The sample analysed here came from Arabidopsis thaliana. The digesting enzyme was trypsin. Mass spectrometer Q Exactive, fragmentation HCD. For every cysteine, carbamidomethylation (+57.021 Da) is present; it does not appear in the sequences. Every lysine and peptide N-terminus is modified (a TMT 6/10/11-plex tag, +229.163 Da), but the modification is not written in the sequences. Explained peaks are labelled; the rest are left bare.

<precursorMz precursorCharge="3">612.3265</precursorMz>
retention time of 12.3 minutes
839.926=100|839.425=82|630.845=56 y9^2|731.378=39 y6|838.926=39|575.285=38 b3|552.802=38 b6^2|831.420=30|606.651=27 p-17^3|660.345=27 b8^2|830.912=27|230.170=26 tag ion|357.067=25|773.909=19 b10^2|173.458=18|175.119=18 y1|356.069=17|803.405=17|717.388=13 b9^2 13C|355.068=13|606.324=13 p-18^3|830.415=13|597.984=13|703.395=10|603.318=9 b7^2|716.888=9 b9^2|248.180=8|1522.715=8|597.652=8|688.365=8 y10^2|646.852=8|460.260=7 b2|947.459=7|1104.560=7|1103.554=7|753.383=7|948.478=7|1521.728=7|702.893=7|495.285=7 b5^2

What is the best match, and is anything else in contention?
- TEDGKDTNLNNR, probability 99%

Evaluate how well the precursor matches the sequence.
Calc. m/z 612.3268, error -0.5 ppm.

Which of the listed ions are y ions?
y1, y6, y9 and y10.